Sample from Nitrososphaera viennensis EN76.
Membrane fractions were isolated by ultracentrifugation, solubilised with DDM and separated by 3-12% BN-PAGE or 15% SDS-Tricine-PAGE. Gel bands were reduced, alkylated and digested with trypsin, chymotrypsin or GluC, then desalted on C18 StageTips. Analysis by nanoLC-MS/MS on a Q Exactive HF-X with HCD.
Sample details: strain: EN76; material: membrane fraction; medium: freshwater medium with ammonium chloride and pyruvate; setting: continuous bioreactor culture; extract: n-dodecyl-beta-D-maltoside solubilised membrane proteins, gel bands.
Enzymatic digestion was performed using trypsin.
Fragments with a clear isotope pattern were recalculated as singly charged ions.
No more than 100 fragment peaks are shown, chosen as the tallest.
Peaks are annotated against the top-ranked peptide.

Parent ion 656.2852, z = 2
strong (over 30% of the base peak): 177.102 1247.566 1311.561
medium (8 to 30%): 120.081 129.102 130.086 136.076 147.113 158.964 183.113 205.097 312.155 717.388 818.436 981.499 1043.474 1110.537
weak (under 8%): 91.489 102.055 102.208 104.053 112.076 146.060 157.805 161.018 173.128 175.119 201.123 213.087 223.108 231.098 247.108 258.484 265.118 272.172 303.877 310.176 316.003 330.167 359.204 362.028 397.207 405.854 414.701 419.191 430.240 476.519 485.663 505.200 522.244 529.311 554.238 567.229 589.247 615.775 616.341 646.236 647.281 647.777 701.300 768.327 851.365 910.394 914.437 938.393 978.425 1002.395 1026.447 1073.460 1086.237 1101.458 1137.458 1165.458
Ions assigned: 147.113 = y1 | 310.176 = y2 | 397.207 = y3 | 554.238 = y9++ | 205.097 = b2 | 768.327 = b7 | 1002.395 = b9 | 1165.458 = b10 | 129.102 = y1-H2O | 130.086 = y1-NH3 | 1043.474 = y9-CH4SO | 522.244 = y9-CH4SO++ | 851.365 = b8-CH4SO | 938.393 = b9-CH4SO | 1101.458 = b10-CH4SO | 177.102 = a2 | 1137.458 = a10 | 647.281 = parent-H2O++ | 647.777 = parent-NH3++ | 1311.561 = parent | 104.053 = imm. M | 120.081 = imm. F | 136.076 = imm. Y
First choice: GFENNALM(ox)SYK plus a sodium ion in place of a proton (+21.982 Da), site not determined [less likely, 35%] or anything else [more likely than not, 65%]
Neutral mass: 1310.556 Da